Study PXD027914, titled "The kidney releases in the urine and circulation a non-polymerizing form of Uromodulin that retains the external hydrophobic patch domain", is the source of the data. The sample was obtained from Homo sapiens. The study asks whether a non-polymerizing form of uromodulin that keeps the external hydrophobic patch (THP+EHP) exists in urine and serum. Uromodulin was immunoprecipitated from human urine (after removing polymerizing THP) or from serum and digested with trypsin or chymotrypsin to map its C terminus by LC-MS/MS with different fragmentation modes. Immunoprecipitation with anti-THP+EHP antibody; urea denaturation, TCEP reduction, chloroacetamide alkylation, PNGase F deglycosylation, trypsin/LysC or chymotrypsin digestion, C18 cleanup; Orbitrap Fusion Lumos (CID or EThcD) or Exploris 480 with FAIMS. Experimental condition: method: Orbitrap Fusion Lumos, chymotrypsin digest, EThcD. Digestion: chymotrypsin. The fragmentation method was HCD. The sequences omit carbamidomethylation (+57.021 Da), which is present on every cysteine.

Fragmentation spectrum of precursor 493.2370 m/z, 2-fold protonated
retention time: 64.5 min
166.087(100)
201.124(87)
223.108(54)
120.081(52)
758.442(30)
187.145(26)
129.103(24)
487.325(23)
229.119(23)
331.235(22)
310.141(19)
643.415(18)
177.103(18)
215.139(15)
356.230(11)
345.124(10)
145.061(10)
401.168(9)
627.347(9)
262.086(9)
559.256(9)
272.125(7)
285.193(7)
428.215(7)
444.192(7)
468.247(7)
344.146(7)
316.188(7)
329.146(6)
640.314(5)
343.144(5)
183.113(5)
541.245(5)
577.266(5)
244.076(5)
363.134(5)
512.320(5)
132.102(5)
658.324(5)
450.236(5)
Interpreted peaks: y1 at 166.087, y2 at 223.108, y3 at 310.141, b2 at 215.139, b3 at 316.188, b5 at 577.266, b5-H2O at 559.256, b6-H2O at 658.324, a2 at 187.145, int(SG) at 145.061, int(TV-H2O) at 183.113, int(TV) at 201.124, int(TC-H2O) at 244.076, int(TC) at 262.086, int(TCT-H2O) at 345.124, int(TCT) at 363.134, imm(F) at 120.081
Peptide candidates:
- TLTCTVSGF: secure
PTMs: only the fixed ones | Formula: C42H68N10O15S | Precursor mass error: +0.8 ppm | Backbone bonds with an ion: 6 of 8 | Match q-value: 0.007 | Protein: Immunoglobulin heavy variable 2-26 (IGHV2-26, A0A0B4J1V2) | Organism: Homo sapiens | Measured neutral mass: 984.459 Da | Order taken from the database: T1-L2, C4-T5